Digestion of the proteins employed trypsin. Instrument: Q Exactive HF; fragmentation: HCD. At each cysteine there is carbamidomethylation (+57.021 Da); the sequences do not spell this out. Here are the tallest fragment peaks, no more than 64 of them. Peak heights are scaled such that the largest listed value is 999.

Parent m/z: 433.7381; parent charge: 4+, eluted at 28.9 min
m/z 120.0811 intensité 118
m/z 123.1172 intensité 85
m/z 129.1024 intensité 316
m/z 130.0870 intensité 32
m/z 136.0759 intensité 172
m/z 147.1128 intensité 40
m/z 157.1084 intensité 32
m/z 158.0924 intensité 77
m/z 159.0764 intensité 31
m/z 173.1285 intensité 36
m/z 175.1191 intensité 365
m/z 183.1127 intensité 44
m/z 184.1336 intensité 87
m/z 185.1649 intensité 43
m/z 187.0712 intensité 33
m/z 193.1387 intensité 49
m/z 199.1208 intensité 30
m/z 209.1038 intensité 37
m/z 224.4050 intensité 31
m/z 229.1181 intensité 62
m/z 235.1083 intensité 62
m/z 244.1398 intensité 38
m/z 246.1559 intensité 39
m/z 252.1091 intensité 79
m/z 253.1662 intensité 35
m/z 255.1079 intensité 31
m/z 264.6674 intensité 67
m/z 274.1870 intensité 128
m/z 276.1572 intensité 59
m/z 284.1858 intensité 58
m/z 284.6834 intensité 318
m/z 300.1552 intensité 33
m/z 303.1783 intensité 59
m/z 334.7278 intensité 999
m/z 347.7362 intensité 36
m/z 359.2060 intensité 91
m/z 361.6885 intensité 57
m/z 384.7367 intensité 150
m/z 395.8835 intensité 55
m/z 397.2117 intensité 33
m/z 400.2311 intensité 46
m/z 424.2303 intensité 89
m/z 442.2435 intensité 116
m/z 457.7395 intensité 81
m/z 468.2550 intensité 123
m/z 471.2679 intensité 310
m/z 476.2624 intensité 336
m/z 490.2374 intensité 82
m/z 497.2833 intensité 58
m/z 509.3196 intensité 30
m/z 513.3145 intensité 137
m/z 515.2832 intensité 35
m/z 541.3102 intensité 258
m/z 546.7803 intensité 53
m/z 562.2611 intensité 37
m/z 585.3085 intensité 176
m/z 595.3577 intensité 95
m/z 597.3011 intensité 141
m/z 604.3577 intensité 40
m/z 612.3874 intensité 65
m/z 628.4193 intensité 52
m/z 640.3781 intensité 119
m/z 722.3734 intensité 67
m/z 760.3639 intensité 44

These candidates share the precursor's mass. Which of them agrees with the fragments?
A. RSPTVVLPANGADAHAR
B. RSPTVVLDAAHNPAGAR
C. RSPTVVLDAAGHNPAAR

Answer: B

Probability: 0.99
Fragment ions: 157.1084 (y1-H2O), 158.0924 (y1-NH3), 175.1191 (y1), 244.1398 (b2), 246.1559 (y2), 300.1552 (int(LDA)), 303.1783 (y3), 361.6885 (y7^2), 397.2117 (y8^2), 424.2303 (b4-H2O), 442.2435 (b4), 471.2679 (y5), 490.2374 (y10^2), 513.3145 (a5), 541.3102 (b5), 546.7803 (y11^2), 585.3085 (y6), 612.3874 (a6), 640.3781 (b6), 722.3734 (y7)